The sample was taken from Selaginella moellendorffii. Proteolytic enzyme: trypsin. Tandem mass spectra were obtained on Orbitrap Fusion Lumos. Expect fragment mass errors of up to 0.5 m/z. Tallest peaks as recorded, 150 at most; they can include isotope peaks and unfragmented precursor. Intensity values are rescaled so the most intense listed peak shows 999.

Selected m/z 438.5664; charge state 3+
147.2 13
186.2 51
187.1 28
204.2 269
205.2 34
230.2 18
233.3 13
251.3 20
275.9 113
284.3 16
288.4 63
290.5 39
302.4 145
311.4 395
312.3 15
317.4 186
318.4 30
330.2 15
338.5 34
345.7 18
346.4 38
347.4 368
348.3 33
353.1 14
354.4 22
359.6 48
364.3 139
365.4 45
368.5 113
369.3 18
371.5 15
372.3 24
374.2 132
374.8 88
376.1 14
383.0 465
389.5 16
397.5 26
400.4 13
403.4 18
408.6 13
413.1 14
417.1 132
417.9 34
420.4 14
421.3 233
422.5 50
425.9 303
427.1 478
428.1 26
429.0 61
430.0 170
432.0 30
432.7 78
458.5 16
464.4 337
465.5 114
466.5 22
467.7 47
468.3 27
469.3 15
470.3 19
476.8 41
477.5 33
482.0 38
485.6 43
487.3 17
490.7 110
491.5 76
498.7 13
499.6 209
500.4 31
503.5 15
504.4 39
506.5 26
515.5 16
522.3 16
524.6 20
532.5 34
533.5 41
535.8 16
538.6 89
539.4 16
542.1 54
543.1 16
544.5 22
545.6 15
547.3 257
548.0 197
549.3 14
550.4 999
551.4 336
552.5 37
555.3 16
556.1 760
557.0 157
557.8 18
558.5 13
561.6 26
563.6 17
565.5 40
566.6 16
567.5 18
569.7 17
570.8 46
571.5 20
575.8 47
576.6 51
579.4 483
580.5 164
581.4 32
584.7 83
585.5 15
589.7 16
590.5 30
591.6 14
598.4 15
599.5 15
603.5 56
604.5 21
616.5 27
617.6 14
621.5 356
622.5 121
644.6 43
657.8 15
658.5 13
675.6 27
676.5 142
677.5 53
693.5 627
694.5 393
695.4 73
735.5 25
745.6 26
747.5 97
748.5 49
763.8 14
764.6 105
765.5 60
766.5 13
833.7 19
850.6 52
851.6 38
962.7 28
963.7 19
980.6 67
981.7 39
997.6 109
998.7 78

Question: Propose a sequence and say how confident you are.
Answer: HILGEANDFIGK - firm, 99%

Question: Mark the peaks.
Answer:
204.2  y2
251.3  b2
275.9  b5++
302.4  b6-H2O++
311.4  b6++
317.4  y3
346.4  b3-H2O
347.4  y6++
364.3  b3
365.4  b3 13C
368.5  b7++
383.0  y7++
421.3  b4
422.5  b4 13C
425.9  b8++
464.4  y4
465.5  y4 13C
499.6  b9++
550.4  b5
551.4  b5 13C
556.1  b10++
579.4  y5
580.5  y5 13C
584.7  b11++
603.5  b6-H2O
604.5  b6-H2O 13C
621.5  b6
622.5  b6 13C
676.5  y6-NH3
677.5  y6-NH3 13C
693.5  y6
735.5  b7
747.5  y7-NH3
748.5  y7-NH3 13C
764.6  y7
765.5  y7 13C
850.6  b8
997.6  b9
998.7  b9 13C